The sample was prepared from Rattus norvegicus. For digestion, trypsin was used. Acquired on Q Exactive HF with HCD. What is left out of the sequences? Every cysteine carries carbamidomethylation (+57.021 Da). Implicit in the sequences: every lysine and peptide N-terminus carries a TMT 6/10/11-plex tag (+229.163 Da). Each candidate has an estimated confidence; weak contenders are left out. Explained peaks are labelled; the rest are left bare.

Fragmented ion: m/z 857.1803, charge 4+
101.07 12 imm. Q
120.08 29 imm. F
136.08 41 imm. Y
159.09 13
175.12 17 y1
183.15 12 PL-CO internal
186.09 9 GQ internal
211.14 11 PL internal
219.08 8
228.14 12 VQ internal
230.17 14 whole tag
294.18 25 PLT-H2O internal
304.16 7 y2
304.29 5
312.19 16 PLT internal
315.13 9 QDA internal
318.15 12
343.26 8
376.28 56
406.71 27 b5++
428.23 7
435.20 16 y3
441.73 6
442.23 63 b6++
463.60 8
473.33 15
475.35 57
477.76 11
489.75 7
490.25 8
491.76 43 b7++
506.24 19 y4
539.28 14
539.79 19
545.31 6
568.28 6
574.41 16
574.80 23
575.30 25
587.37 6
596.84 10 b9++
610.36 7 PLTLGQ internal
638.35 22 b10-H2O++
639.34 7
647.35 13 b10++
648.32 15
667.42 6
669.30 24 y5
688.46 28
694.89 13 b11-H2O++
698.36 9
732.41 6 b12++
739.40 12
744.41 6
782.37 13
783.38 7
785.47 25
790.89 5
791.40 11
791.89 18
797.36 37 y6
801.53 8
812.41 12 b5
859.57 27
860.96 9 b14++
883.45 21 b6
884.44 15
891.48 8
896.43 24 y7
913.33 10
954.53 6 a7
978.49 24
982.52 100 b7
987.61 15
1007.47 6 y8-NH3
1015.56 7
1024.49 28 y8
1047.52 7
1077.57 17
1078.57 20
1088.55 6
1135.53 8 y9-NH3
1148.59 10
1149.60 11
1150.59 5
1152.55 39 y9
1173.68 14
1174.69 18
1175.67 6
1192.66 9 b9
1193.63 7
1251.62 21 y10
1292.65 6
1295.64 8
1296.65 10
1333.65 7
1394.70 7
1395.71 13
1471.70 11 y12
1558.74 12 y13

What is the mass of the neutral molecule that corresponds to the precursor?
The neutral mass is 3424.692 Da, from (m/z − 1.00728) × 4.

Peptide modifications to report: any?
No modification to report.

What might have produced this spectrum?
- THTQDAVPLTLGQEFSGYVQQVQYAMER [high, 99%]

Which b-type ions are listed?
b5, b6, b7, b9, b10, b12 and b14.